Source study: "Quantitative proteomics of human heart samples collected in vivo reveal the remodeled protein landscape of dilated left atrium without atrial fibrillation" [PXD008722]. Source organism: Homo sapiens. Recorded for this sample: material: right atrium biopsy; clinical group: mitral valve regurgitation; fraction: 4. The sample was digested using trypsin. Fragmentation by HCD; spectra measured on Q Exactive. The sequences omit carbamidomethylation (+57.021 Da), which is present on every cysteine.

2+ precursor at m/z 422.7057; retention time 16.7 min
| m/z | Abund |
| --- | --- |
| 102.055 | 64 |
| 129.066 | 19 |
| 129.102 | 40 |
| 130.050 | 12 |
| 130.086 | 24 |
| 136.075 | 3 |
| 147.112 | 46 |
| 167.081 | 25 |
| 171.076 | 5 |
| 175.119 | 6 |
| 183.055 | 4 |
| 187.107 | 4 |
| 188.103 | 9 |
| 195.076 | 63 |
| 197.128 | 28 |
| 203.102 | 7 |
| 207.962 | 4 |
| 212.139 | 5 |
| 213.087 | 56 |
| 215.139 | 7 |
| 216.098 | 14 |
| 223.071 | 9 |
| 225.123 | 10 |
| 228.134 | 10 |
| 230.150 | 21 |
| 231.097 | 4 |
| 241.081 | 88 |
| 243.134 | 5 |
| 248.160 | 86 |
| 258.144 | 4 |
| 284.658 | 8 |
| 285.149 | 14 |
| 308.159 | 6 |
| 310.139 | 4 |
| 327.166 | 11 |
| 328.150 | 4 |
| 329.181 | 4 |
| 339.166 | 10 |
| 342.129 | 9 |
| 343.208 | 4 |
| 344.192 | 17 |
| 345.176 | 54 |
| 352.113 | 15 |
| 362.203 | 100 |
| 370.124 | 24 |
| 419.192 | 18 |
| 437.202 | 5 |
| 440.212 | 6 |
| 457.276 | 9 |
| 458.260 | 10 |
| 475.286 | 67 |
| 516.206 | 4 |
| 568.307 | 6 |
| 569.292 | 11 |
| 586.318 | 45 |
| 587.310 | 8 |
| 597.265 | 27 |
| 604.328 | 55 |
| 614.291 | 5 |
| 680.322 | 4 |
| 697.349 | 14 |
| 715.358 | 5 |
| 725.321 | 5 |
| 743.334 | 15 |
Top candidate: (pyro)-QEELNTK
Certainty: 0.99
Modified residues: cyclisation to pyroglutamate on the N-terminus
Molecular formula: C35H57N9O15
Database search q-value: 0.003
Measured neutral mass: 843.397 Da
Interpreted peaks:
102.055 Imm-E
129.102 y1-18
130.086 y1-17
147.112 y1
188.103 int. NT-28
213.087 a2
215.139 int. EL-28
216.098 int. NT
223.071 b2-18
225.123 int. EL-18
228.134 int. LN
230.150 y2-18
241.081 b2
243.134 int. EL
248.160 y2
329.181 int. LNT
342.129 a3
344.192 y3-18
345.176 y3-17
352.113 b3-18
362.203 y3
370.124 b3
457.276 y4-18
458.260 y4-17
475.286 y4
586.318 y5-18
604.328 y5
715.358 y6-18